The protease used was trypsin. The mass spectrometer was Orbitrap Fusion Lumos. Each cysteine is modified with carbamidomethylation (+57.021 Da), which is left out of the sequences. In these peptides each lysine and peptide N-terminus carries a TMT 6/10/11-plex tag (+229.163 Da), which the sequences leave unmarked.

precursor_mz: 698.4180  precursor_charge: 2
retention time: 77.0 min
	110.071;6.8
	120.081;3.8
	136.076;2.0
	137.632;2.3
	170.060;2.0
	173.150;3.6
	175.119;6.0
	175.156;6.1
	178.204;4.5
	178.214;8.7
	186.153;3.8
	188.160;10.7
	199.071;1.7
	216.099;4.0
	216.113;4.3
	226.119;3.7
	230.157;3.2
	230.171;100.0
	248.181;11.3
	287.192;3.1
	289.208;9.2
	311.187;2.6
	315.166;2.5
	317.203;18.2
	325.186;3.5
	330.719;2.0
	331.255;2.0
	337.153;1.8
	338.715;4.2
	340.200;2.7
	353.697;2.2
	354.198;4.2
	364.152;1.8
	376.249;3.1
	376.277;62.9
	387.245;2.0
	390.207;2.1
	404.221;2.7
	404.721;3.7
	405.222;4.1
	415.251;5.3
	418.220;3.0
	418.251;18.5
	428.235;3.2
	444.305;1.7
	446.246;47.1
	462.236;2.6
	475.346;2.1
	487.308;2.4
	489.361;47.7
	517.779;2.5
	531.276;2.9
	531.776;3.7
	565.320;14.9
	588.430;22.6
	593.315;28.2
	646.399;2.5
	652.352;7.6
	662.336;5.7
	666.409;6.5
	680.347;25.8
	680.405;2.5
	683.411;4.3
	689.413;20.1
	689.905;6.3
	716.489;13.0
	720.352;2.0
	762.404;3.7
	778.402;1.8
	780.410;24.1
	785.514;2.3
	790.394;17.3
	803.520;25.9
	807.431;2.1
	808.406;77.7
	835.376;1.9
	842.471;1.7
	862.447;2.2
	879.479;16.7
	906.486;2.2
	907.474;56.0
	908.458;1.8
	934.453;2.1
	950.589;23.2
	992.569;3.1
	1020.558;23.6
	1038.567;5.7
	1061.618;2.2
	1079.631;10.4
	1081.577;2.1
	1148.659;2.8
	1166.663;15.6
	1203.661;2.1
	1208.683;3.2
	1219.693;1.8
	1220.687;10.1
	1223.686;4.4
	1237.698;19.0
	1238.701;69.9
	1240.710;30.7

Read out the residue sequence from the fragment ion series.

Precursor at m/z 698.4180 and 2+, hence neutral mass 1394.821 Da.

y ions in order from the C-terminus, measured from water plus a proton (19.018):
y1 376.277: +357.259 = K(+229.16)
y2 489.361: +113.084 = L/I
y3 588.430: +99.069 = V
y4 716.489: +128.059 = Q
y5 803.520: +87.031 = S
y6 950.589: +147.069 = F
y7 1079.631: +129.042 = E
Step from the final y ion to the whole peptide (MH+): 316.20 = S with the terminal +229.16

b ions, from the N-terminus, starting at a proton (1.007):
b1 317.203: +316.196 = S with the terminal +229.16
b2 446.246: +129.043 = E
b3 593.315: +147.069 = F
b4 680.347: +87.032 = S
b5 808.406: +128.059 = Q
b6 907.474: +99.068 = V
b7 1020.558: +113.084 = L/I
Remaining mass between the last b ion and MH+ - H2O: 357.26 = K(+229.16)

Result: SEFSQVLK, 1394.818 Da (calculated). Note that the steps do not separate L from I.

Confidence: very strong, 99%
Peak identities: 120.081 is Imm-F, 216.099 is internal SQ, 230.171 is cleaved tag, 289.208 is a(1), 315.166 is internal SQV, 317.203 is b(1), 364.152 is internal EFS, 376.277 is y(1), 418.251 is a(2), 428.235 is b(2)-H2O, 446.246 is b(2), 462.236 is internal FSQV, 489.361 is y(2), 565.320 is a(3), 588.430 is y(3), 593.315 is b(3), 652.352 is a(4), 662.336 is b(4)-H2O, 680.347 is b(4), 689.413 is precursor-H2O^2+, 689.905 is precursor-NH3^2+, 716.489 is y(4), 780.410 is a(5), 785.514 is y(5)-H2O, 790.394 is b(5)-H2O, 803.520 is y(5), 808.406 is b(5), 879.479 is a(6), 907.474 is b(6), 950.589 is y(6), 992.569 is a(7), 1020.558 is b(7), 1061.618 is y(7)-H2O, 1079.631 is y(7)